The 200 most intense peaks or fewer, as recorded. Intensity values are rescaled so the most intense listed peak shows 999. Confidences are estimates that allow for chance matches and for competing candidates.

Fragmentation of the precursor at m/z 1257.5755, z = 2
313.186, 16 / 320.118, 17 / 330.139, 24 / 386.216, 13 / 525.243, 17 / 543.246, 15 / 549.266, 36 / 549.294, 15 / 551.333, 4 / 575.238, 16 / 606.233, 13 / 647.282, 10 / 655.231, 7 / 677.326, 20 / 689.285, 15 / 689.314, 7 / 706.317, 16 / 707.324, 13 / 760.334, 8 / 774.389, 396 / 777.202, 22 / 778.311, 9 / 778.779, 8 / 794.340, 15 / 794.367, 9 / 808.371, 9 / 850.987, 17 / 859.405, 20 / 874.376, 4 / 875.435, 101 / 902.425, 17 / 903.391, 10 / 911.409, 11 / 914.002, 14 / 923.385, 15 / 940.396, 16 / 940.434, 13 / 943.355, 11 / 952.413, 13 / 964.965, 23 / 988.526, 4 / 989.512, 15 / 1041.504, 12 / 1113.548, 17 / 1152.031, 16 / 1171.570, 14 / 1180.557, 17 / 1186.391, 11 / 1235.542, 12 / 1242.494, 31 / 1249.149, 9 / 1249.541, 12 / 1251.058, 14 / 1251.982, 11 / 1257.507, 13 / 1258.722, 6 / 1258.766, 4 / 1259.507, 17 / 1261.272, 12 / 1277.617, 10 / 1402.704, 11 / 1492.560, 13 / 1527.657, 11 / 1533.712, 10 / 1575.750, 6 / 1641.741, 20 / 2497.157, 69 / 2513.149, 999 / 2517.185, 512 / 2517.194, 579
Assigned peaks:
| m/z | ion |
|---|---|
| 386.22 | y3+ +PNR |
| 677.33 | y6+ +GAY |
| 774.39 | y7+ +P |
| 875.44 | y8+ +T |
| 988.53 | y9+ +L |
| 1402.70 | y13+ |
| 543.25 | b5+ |
| 706.32 | b6+ +Y |
| 940.43 | b8+ +SF |
| 525.24 | b5-H2O+ |
| 689.29 | b6-NH3+ |
| 923.39 | b8-NH3+ |
| 707.32 | b6+ M+1 |
Best candidate: VNNTNYSFGDEEGVLTPGAYPNR (fairly confident, 90%)
Mods: none
Elemental formula: C109H160N30O39
Theoretical neutral mass: 2513.1459 Da
Explained intensity: 18%
Backbone bonds with an ion: 9 of 22
From protein: TonB-linked outer membrane protein, SusC/RagA family (SAMN05444388_10926, A0A1M5RVJ0)
Protein's organism: Flavobacterium johnsoniae
Neutral mass: 2513.136 Da
Residues whose order the peaks leave open: V1-N5, S7-F8, G9-D10, E11-V14, G18-Y20, P21-R23

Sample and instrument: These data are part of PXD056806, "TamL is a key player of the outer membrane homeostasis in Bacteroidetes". Sample: Flavobacterium johnsoniae. Conditions of this sample: medium: CYE medium. Peptides were generated by digestion with trypsin. For these measurements the instrument was timsTOF Pro.